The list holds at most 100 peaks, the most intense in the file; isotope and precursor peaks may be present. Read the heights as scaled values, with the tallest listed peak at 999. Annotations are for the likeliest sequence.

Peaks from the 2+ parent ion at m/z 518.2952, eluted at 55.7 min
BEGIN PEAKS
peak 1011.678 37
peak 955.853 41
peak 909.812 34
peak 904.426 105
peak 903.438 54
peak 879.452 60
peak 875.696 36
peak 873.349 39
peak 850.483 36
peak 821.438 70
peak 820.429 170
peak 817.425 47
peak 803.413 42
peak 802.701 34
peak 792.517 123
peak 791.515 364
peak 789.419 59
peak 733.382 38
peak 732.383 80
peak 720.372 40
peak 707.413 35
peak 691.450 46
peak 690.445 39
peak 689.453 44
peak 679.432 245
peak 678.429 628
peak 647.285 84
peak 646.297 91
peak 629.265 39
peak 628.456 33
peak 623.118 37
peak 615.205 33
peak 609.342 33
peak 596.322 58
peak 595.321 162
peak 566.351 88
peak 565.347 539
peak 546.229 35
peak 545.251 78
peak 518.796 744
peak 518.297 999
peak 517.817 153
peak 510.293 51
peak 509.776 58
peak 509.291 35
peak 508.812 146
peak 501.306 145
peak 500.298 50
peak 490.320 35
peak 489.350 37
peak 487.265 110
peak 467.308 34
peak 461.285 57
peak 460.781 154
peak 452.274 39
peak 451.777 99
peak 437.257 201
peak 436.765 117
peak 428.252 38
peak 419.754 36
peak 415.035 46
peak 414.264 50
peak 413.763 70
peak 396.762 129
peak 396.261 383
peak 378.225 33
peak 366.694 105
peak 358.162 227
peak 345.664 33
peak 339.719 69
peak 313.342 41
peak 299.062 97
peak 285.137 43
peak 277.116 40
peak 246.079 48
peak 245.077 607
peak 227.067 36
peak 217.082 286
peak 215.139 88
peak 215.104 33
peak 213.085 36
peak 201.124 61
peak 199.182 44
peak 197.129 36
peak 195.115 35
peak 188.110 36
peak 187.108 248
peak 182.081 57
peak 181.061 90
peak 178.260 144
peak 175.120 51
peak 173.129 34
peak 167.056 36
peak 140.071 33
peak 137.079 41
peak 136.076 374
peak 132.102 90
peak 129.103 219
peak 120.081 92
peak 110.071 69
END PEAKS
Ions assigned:
182.081 → y1+
437.257 → y3+
565.347 → y4+
678.429 → y5+
339.719 → y5++
791.515 → y6+
396.261 → y6++
460.781 → y7++
245.077 → b2+
358.162 → b3+
378.225 → b6++
451.777 → y7-H2O++
227.067 → b2-H2O+
217.082 → a2+
509.291 → precursor-H2O++
509.776 → precursor-NH3++
518.297 → precursor++
136.076 → imm(Y)
137.079 → imm(Y) M+1
246.079 → b2+ M+1
396.762 → y6++ M+1
461.285 → y7++ M+1
518.796 → precursor++ M+1
566.351 → y4+ M+1
679.432 → y5+ M+1
792.517 → y6+ M+1
Leading candidate: DELLKRVY
Probability correct: 0.99
Mods: none | Molecular formula: C47H78N12O14 | Matched intensity: 58% | Protein: Actin-related protein 2/3 complex subunit 2 (ARPC2, O15144) | Measured neutral mass: 1034.576 Da | Residues the ladder does not order: none

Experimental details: The sample is from Homo sapiens. The sample: clinical group: acute myeloid leukemia; extract: HLA-bound peptides (immunoprecipitation). Protease treatment was omitted before the peptides were measured. Fragment ions were generated by HCD.